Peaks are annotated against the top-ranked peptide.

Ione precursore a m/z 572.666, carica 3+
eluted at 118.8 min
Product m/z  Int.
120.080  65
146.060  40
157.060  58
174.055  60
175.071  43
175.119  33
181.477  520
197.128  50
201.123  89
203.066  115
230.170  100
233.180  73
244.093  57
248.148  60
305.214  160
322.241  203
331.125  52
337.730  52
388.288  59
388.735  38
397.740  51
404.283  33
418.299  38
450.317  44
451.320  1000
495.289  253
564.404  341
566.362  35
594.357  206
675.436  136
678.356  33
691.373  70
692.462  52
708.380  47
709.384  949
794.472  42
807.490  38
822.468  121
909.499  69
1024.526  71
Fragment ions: [(451.320, "y1 +K[+304.2071]"), (564.404, "y2 +L"), (692.462, "y3 +Q"), (807.490, "y4 +D"), (495.289, "b1 +[+304.2071]-W[+3.9949]"), (594.357, "b2 +V"), (709.384, "b3 +D"), (822.468, "b4 +I"), (909.499, "b5 +S"), (1024.526, "b6 +D"), (675.436, "y3-NH3"), (691.373, "b3-H2O"), (566.362, "a2"), (794.472, "a4"), (175.071, "int(SD-CO)"), (201.123, "int(IS)"), (203.066, "int(SD)"), (244.093, "int(DQ)"), (331.125, "int(SDQ)"), (305.214, "tag ion")]
Likeliest peptide: [+304.2071]-W[+3.9949]VDISDQLK[+304.2071]
Confidence: high
Elemental formula: C65[13C]14H128N14[15N]4O23 | Calculated mass: 1714.9751 Da | Share of listed intensity explained: 70% | Bonds covered: 8 of 8 | Source protein: ADP-ribose pyrophosphatase, mitochondrial (Nudt9, Q8BVU5) | Location: 311-319 | Taxon: Mus musculus | Order not shown by the fragments: none

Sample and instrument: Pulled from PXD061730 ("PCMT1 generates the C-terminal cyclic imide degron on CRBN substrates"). Organisms in this study: Homo sapiens and Mus musculus. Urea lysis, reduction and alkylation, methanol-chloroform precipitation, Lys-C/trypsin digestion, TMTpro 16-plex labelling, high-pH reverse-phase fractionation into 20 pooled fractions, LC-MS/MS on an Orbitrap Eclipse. Sample conditions: run type: fraction series; material: hippocampus; tmt channels: wild type and Crbn knockout mice (4 each); fraction: 14. Protease: trypsin. The peptide ions were fragmented by HCD; the mass spectrometer was Orbitrap Eclipse.